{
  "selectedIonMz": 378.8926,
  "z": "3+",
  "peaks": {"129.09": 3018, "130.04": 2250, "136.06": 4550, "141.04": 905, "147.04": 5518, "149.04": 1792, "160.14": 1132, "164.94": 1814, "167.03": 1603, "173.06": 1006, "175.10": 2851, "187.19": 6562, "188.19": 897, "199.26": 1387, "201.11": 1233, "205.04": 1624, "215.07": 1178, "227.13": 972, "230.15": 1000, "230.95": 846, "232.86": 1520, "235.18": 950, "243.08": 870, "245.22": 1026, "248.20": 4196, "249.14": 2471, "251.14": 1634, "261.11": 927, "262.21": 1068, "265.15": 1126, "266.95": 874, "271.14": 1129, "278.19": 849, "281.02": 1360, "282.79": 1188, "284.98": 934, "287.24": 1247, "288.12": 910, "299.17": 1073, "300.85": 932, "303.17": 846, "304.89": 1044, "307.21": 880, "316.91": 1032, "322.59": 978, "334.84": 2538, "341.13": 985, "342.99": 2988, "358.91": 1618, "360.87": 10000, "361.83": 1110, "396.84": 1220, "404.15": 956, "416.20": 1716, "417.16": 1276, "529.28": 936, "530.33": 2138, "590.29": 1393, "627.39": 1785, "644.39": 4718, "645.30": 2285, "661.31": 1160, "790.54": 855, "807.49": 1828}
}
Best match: LTKM(+15.99)K(+42.01)NITK
Estimated confidence: strong
PTMs: oxidation on M4 and acetylation on K5
Calculated mass: 1133.6478 Da
Error: +7.2 ppm
Cleavages seen: 5 of 8
Neutral mass: 1133.656 Da
Assignments: y1-H2O = 129.09 | y1 = 147.04 | a2 = 187.19 | b2 = 215.07 | y2 = 248.20 | y3 = 360.87 | y3 13C = 361.83 | y6++ = 396.84

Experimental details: The sample was prepared from Mus musculus. Conditions of this sample: strain: iRin37-WT (rat insulinoma cell line); material: cells, immunoprecipitated Cx37 gel band; genotype: doxycycline-inducible wild type Cx37; time: 24 h doxycycline induction; extract: Cx37 immunoprecipitation, in-gel trypsin digest. Instrument | Orbitrap Fusion Lumos. Fragment masses are of low resolution, good to about 0.5 m/z.